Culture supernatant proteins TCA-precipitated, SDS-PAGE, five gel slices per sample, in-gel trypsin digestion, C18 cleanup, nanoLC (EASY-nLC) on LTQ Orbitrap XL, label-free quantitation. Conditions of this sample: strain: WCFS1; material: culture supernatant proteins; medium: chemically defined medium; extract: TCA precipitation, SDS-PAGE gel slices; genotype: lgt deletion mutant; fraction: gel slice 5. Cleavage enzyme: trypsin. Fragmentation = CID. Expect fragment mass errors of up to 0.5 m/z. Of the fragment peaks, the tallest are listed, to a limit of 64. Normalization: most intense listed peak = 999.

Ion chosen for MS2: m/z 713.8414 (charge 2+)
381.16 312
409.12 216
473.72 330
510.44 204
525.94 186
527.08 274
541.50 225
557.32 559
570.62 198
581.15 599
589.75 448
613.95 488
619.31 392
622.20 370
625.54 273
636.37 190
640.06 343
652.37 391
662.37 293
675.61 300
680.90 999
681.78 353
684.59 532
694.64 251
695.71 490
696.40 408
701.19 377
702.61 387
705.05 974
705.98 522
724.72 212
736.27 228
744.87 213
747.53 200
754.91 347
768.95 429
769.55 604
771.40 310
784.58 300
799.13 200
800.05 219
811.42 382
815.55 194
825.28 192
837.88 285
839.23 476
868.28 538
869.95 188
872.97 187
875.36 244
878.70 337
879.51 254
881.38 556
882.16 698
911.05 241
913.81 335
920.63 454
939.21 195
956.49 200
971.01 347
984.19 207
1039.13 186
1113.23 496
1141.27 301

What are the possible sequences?
* SVDGDALSTATFDK	high, 98%

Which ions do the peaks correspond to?
409.12 [y3], 527.08 [b6-H2O], 581.15 [y5], 705.05 [precursor-H2O(2+)], 768.95 [y7], 882.16 [y8]